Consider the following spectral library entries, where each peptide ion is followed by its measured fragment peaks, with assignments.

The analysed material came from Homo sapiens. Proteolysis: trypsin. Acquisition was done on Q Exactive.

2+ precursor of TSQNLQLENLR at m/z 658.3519
{171.077, 1%} <b2-18>;
{173.056, 1%};
{175.119, 3%} <y1>;
{178.053, 3%};
{210.025, 11%};
{216.098, 2%} <SQ internal>;
{226.083, 1%};
{242.151, 1%} <LQ internal>;
{243.109, 2%} <QN internal>;
{246.157, 2%};
{286.140, 1%};
{288.203, 3%} <y2>;
{299.136, 1%} <b3-18>;
{302.099, 1%};
{330.141, 1%} <SQN internal>;
{339.167, 1%};
{356.194, 2%} <QNL internal>;
{385.214, 3%};
{389.224, 4%};
{402.246, 8%} <y3>;
{414.165, 2%} <b4-17>;
{431.192, 3%} <b4>;
{446.260, 4%};
{488.287, 3%};
{531.288, 20%} <y4>;
{544.275, 4%} <b5>;
{555.310, 9%} <y9-18^2>;
{603.316, 4%};
{615.387, 14%};
{641.367, 8%};
{644.374, 43%} <y5>;
{754.417, 23%} <y6-18>;
{772.432, 81%} <y6>;
{885.516, 54%} <y7>;
{900.396, 17%};
{982.537, 14%} <y8-17>;
{999.559, 100%} <y8>
Reliability: 99%

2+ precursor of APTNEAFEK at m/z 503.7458
{129.102, 2%} <y1-18>;
{130.086, 1%} <y1-17>;
{141.102, 2%} <a2>;
{147.113, 2%} <y1>;
{167.056, 2%};
{169.097, 2%} <b2>;
{171.113, 1%};
{175.119, 2%};
{239.095, 1%};
{258.144, 2%} <y2-18>;
{276.156, 3%} <y2>;
{276.965, 5%};
{299.062, 14%};
{315.129, 1%} <NEA internal>;
{325.913, 6%};
{326.902, 4%};
{327.128, 1%};
{344.977, 7%};
{350.953, 1%};
{359.029, 1%};
{415.039, 3%};
{422.604, 1%};
{423.223, 7%} <y3>;
{445.179, 2%};
{468.226, 26%} <y8^2>;
{475.695, 3%};
{483.979, 8%};
{485.689, 3%};
{494.260, 10%} <y4>;
{513.228, 3%} <b5>;
{608.289, 3%};
{623.300, 5%} <y5>;
{737.345, 22%} <y6>;
{838.394, 100%} <y7>
Reliability: 99%

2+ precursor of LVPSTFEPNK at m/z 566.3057
{120.081, 4%} <Imm-F>;
{129.102, 5%} <y1-18>;
{130.086, 2%} <y1-17>;
{136.076, 3%};
{144.048, 3%};
{147.113, 5%} <y1>;
{155.081, 1%};
{157.097, 4%} <PS-28 internal>;
{173.129, 3%};
{175.119, 2%};
{178.053, 57%};
{183.113, 1%};
{185.092, 4%} <PS internal>;
{185.165, 14%} <a2>;
{210.025, 17%};
{212.104, 2%} <PN internal>;
{213.158, 3%} <b2>;
{221.128, 1%} <TF-28 internal>;
{223.074, 5%};
{240.136, 1%};
{249.123, 6%} <TF internal>;
{251.151, 2%};
{256.166, 1%};
{261.157, 2%} <y2>;
{268.129, 3%};
{277.118, 3%} <FE internal>;
{310.176, 6%};
{341.181, 4%} <y3-17>;
{358.208, 47%} <y3>;
{460.233, 22%} <y8^2>;
{523.327, 17%};
{735.367, 64%} <y6>;
{822.401, 100%} <y7>;
{919.452, 95%} <y8>
Reliability: 99%